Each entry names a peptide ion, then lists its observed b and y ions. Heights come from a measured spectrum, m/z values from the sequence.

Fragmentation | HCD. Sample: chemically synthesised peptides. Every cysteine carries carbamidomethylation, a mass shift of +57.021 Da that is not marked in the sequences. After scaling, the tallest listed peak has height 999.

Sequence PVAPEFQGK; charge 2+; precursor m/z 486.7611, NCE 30
147.113 235 y1
197.128 674 b2
204.134 70 y2
240.134 30 y4++
268.166 336 b3
332.193 87 y3
353.182 153 y6++
388.701 46 y7++
479.261 135 y4
494.261 41 b5
608.304 78 y5
705.357 784 y6
776.394 999 y7
875.462 253 y8

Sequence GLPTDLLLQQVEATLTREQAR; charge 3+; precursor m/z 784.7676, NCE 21
171.113 401 b2
268.166 72 b3
369.213 85 b4
484.240 118 b5
523.291 58 y9++
587.812 64 y10++
597.324 261 b6
637.347 86 y11++
701.376 201 y12++
710.408 251 b7
765.405 710 y13++
821.947 999 y14++
823.492 178 b8
878.489 730 y15++
935.031 332 y16++
951.551 33 b9
992.545 301 y17++
1043.069 275 y18++
1091.595 879 y19++

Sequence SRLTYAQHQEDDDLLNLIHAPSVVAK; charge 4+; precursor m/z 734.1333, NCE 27
147.113 214 y1
218.150 243 y2
244.140 17 b2
317.218 81 y3
404.737 521 y8++
410.719 18 b7++
458.272 16 b4
461.279 99 y9++
479.249 208 b8++
503.319 38 y5
517.821 54 y10++
543.278 281 b9++
558.257 15 b14+++
574.843 86 y11++
595.952 28 b15+++
600.372 478 y6
607.799 167 b10++
621.336 26 b5
633.966 52 b16+++
665.313 120 b11++
671.409 475 y7
671.661 75 b17+++
687.927 91 y13++
692.373 88 b6
705.367 156 y19+++
722.826 88 b12++
745.440 50 y14++
748.054 17 y20+++
755.042 280 b19+++
778.721 320 b20+++
780.340 605 b13++
802.954 69 y15++
808.468 999 y8
820.431 360 b7
836.882 708 b14++
840.082 94 b22+++
860.467 96 y16++
873.105 112 b23+++
893.424 384 b15++
897.464 57 y24+++
906.128 95 b24+++
921.552 229 y9
924.989 179 y17++
929.807 64 b25+++
949.498 18 y25+++
950.445 954 b16++
957.490 136 b8
989.018 105 y18++
1006.987 448 b17++
1034.636 28 y10
1057.547 52 y19++
1063.529 162 b18++
1085.549 21 b9
1148.679 66 y11
1167.577 57 b20++
1309.154 26 b23++

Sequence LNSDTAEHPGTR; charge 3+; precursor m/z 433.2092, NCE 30
175.119 106 y1
215.624 88 y4++
228.134 175 b2
276.167 17 y2
284.154 118 y5++
315.166 18 b3
333.188 61 y3
348.675 71 y6++
384.193 133 y7++
430.241 999 y4
434.717 368 y8++
483.220 36 b9++
492.231 171 y9++
535.747 479 y10++
567.300 355 y5
592.768 272 y11++
696.342 221 y6
767.379 176 y7
868.427 127 y8
983.454 58 y9

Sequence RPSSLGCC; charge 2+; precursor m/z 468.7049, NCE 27
179.048 999 y1
254.161 51 b2
271.158 7 b5++
299.669 67 b6++
339.079 202 y2
341.193 28 b3
379.684 52 b7++
396.101 85 y3
428.225 75 b4
509.185 22 y4
541.309 322 b5
596.217 8 y5
598.331 489 b6
683.249 8 y6
758.361 816 b7
780.302 7 y7

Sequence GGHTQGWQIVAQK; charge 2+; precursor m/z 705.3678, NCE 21
147.113 197 y1
252.109 418 b3
275.171 208 y2
346.208 744 y3
353.157 398 b4
445.277 299 y4
481.215 443 b5
483.233 94 b9++
532.767 92 b10++
538.237 142 b6
558.361 145 y5
568.286 48 b11++
632.315 92 b12++
648.346 999 y11++
676.857 46 y12++
686.420 204 y6
724.316 164 b7
852.375 137 b8
872.499 138 y7
929.520 584 y8
965.459 344 b9
1057.579 349 y9
1064.527 525 b10
1135.564 260 b11
1158.627 445 y10
1263.623 153 b12

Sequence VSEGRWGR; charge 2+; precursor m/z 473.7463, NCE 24
175.119 361 y1
187.108 199 b2
232.140 44 y2
316.175 999 y5++
380.696 77 y6++
418.220 144 y3
424.212 220 y7++
529.273 91 b5
760.385 49 y6
772.374 158 b7